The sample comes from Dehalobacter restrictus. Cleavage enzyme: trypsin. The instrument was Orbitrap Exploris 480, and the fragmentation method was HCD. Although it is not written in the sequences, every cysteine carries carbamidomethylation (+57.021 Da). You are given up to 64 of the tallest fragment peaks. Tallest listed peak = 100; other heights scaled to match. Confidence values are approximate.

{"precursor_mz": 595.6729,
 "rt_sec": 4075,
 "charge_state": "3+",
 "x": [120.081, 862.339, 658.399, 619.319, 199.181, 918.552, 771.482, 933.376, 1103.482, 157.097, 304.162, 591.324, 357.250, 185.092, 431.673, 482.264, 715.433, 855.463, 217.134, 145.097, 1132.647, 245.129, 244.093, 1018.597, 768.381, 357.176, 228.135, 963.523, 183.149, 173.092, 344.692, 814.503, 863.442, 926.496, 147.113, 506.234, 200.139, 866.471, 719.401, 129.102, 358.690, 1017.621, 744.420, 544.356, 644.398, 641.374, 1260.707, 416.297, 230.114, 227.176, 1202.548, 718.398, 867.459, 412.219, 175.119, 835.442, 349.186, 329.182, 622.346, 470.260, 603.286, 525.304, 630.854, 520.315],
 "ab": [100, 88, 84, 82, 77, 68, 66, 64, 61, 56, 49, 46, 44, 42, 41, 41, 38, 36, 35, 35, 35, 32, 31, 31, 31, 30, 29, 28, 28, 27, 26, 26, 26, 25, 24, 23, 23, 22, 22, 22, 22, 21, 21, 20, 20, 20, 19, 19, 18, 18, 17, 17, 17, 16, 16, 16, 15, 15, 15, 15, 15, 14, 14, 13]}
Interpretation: SPINLQDVFLNQIRK (99%)
PTMs: none | Precursor error: +1.3 ppm | Explained intensity: 37% | Backbone bonds with an ion: 12 of 14 | Residues the ladder does not order: S1-P2, I13-R14
Assignments: [(147.113, "y1"), (416.297, "y3"), (544.356, "y4"), (658.399, "y5"), (771.482, "y6"), (918.552, "y7"), (1017.621, "y8"), (1132.647, "y9"), (1260.707, "y10"), (630.854, "y10++"), (744.420, "y12++"), (185.092, "b2"), (412.219, "b4"), (525.304, "b5"), (768.381, "b7"), (867.459, "b8"), (129.102, "y1-H2O"), (200.139, "y3-NH3++"), (641.374, "y5-NH3"), (622.346, "y10-NH3++"), (157.097, "a2"), (357.176, "internal LQD"), (120.081, "imm. F")]